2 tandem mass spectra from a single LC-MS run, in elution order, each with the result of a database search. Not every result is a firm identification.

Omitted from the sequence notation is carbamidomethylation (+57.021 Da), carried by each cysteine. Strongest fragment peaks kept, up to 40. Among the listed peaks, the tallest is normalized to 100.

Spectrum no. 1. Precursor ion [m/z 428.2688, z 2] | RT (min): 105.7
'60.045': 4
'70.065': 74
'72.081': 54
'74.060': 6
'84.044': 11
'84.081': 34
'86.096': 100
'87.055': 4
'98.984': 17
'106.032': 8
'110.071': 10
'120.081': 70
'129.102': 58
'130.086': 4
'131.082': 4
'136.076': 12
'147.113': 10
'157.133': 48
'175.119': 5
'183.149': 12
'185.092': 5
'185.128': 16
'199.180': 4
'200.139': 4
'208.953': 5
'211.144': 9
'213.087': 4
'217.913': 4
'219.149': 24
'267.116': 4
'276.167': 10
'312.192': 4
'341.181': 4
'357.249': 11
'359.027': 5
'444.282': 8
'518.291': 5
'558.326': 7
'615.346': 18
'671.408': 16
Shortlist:
1) ALLNSPIK (highly likely, 90%)
Chemical formula: C39H70N10O11
Calculated mass: 854.5226 Da
Explained intensity: 59%
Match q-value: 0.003
Fragment matches:
mz,ion
60.045,immonium S
70.065,immonium P
84.081,immonium K-NH3
86.096,immonium L/I
87.055,immonium N
129.102,y1-H2O
130.086,y1-NH3
147.113,y1
157.133,a2
183.149,int(PI-CO)
185.092,int(SP)
185.128,b2
211.144,int(PI)
357.249,y3
444.282,y4
558.326,y5
671.408,y6

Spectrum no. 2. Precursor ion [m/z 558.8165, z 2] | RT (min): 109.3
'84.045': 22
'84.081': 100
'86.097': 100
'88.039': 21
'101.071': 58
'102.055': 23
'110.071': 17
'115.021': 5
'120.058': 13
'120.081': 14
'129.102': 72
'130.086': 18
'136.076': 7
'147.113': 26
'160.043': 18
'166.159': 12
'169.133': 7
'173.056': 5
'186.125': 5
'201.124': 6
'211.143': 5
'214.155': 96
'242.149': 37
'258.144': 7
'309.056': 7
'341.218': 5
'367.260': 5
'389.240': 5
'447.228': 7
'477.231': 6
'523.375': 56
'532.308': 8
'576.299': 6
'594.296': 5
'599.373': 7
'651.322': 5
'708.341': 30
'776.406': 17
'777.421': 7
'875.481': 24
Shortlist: unassigned

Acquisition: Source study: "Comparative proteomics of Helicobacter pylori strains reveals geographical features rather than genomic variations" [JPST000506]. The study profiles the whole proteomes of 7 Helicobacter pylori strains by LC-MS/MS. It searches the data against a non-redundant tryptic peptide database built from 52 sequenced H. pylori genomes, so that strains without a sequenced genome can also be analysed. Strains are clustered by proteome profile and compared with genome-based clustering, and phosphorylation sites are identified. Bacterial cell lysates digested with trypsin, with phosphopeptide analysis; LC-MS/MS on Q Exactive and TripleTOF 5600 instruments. The protease here was trypsin.